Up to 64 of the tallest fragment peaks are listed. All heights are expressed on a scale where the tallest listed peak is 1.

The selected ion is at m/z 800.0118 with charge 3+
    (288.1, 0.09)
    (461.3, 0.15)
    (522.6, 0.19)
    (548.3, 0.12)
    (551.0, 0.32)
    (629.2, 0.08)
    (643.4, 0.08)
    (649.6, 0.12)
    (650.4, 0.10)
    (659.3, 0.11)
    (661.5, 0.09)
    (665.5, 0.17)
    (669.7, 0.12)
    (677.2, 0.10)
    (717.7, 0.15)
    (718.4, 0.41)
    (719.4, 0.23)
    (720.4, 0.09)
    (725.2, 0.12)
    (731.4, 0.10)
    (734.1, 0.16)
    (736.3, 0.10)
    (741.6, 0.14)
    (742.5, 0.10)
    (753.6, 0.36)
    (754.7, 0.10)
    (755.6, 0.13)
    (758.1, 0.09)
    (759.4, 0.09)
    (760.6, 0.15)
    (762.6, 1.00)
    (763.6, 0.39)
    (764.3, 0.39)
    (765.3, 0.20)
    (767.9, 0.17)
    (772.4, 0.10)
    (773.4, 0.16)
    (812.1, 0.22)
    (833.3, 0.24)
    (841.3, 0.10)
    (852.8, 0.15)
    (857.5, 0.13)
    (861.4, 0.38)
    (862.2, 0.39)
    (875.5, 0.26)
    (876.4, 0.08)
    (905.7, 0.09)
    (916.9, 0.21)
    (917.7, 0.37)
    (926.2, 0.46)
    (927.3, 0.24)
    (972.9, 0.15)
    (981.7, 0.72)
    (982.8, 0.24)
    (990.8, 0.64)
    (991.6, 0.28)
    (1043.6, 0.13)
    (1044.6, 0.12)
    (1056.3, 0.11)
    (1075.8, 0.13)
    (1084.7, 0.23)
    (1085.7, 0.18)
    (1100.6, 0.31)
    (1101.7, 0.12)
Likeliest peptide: DDGMEEVVGHTQGPLDGSLY[Phospho]AK
Confidence: very strong, 99%
Modifications: phosphorylation on Y20; Elemental formula: C98H153N26O40PS; Precursor mass error: -2.5 ppm; Intensity explained: 48%; Backbone bonds with an ion: 15 of 21; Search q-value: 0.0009; Organism: Homo sapiens; Measured neutral mass: 2397.014 Da; Order taken from the database: T11-Q12, P14-L15, S18-L19, Y20-K22
Identified fragments:
* 461.3 = y3
* 661.5 = y5
* 718.4 = y6
* 833.3 = y7
* 1043.6 = y9
* 1100.6 = y10
* 551.0 = y10++
* 665.5 = y12++
* 734.1 = y13++
* 762.6 = y14++
* 812.1 = y15++
* 861.4 = y16++
* 926.2 = y17++
* 990.8 = y18++
* 1056.3 = y19++
* 1084.7 = y20++
* 288.1 = b3
* 548.3 = b5
* 677.2 = b6
* 875.5 = b8
* 841.3 = b16++
* 643.4 = y5-H2O
* 659.3 = b6-H2O
* 857.5 = b8-H2O
* 719.4 = y6 M+1
* 876.4 = b8 M+1
* 1101.7 = y10 M+1

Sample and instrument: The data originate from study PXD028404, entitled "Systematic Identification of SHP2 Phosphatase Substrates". Species sampled: Homo sapiens. The study identifies direct substrates of the tyrosine phosphatase SHP2 (PTPN11) by combining three phosphoproteomic experiments in SHP2-knockout HEK293 cells re-expressing wild-type or substrate-trapping (C459S/D425A) SHP2 after EGF stimulation. The experiments are pull-down of the trapping mutant complex, global phosphotyrosine profiling, and an in vitro dephosphorylation assay of vanadate-released trapped substrates. DOK1 pull-downs were used for validation. The sample: strain: HEK293 SHP2 knockout; material: cells; genotype: SHP2 C459S/D425A substrate-trapping mutant; treatment: EGF; extract: global, PT66 phosphotyrosine antibody and PolyMAC enrichment. Digestion enzyme: trypsin. The measurements used LTQ Orbitrap Velos as the mass spectrometer and CID for fragmentation. Fragment m/z values are accurate only to about 0.5.